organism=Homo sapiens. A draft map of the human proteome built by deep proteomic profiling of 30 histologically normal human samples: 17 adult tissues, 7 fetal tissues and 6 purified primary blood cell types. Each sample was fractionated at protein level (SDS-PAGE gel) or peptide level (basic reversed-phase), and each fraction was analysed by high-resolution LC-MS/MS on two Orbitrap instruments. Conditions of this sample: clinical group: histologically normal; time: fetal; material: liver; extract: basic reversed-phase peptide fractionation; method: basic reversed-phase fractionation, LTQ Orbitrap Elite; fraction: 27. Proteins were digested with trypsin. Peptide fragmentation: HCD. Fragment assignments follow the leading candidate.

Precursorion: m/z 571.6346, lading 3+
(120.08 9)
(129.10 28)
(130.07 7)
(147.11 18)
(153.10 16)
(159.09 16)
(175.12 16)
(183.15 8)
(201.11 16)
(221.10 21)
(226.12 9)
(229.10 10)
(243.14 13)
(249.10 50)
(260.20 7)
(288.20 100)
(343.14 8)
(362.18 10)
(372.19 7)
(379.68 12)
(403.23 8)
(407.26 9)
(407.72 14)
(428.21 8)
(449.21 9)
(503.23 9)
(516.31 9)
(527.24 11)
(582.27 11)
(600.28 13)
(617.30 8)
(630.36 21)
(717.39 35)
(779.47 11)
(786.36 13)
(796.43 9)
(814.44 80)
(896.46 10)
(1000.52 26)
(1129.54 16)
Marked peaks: {"159.09": "Imm-W", "175.12": "y1", "183.15": "a2", "201.11": "internal-PM-CO", "229.10": "internal-PM", "243.14": "internal-NK", "288.20": "y2", "343.14": "internal-PMN", "372.19": "internal-NKE", "403.23": "y3", "407.72": "y7++", "503.23": "internal-MNKE", "516.31": "y4", "527.24": "internal-PSNLD", "600.28": "internal-PMNKE", "630.36": "y5", "717.39": "y6", "786.36": "internal-PMNKEW", "796.43": "y7-H2O", "814.44": "y7", "1000.52": "y8"}
Sequences that fit:
1. LPMNKEWPSNLDLR | firm
Mods: none
Explained intensity: 62%
Cleavages seen: 8 of 13
Taxon: Homo sapiens
Neutral mass: 1711.882 Da
Residues whose order the peaks leave open: L1-E6